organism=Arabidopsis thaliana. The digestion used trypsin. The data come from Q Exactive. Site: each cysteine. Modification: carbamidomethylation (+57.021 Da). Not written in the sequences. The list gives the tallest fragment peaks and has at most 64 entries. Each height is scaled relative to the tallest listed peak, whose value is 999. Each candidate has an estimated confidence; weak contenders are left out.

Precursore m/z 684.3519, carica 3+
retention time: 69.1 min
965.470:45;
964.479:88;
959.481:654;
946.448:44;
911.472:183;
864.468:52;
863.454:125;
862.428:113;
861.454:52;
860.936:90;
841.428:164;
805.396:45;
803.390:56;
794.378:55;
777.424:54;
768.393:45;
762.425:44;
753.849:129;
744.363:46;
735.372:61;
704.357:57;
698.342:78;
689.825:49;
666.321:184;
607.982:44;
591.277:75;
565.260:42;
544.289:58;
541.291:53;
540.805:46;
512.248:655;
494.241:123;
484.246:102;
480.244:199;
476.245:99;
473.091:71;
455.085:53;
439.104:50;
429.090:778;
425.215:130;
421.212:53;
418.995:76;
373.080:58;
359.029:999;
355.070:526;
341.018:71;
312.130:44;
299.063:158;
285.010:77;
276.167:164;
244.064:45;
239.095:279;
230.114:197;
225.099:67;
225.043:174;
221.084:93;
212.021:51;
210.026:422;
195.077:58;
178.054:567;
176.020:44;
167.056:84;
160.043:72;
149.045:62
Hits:
1) TQTGKYDGLKPGTLDAETR [confident]
Modified residues: none; Molecular formula: C87H143N25O32; Mass error: +0.4 ppm; Matched intensity: 23%; Precursor neutral mass: 2050.034 Da
Labelled peaks:
mz,ion
230.114,b2
276.167,y2
476.245,y4
480.244,y9(2+)
544.289,y10(2+)
591.277,y5
607.982,y17(3+)
704.357,y6
768.393,y14(2+)
794.378,b7
805.396,y7
860.936,y16(2+)
862.428,y8
911.472,y17(2+)
946.448,b9-H2O
959.481,y9
964.479,b9